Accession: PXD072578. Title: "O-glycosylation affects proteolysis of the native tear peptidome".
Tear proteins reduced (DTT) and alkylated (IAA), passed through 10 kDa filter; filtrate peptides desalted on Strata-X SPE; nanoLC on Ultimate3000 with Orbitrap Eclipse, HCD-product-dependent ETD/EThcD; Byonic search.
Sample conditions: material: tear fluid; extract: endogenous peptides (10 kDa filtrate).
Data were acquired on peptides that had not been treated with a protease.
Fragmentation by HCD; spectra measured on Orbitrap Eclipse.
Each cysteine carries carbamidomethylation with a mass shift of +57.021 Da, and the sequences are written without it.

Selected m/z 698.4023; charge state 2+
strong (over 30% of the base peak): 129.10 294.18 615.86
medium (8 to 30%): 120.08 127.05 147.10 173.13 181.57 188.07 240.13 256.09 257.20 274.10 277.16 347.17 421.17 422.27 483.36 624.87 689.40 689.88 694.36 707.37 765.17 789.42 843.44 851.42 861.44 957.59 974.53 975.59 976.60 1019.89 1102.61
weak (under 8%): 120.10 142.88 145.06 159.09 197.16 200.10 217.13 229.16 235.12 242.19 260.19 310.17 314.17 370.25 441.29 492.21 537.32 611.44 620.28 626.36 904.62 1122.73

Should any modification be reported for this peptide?
No, nothing to report.

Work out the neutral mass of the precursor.
Using (m/z − 1.00728) × 2, the mass is 1394.790 Da.

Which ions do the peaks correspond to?
294.18 [y2], 422.27 [y3], 145.06 [b2], 274.10 [b3], 421.17 [b4], 492.21 [b5], 861.44 [b8], 974.53 [b9], 1102.61 [b10], 615.86 [b11++], 277.16 [y2-NH3], 127.05 [b2-H2O], 256.09 [b3-H2O], 843.44 [b8-H2O], 689.40 [parent-H2O++], 689.88 [parent-NH3++], 242.19 [int KL], 257.20 [int KK], 347.17 [int FAQ], 120.08 [immonium F]

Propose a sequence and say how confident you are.
GSEFAQKLLKKF
Est. probability: 0.99

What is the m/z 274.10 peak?
The peak at m/z 274.10 is the ion b3, which here means the first 3 residues (GSE), charge 1+.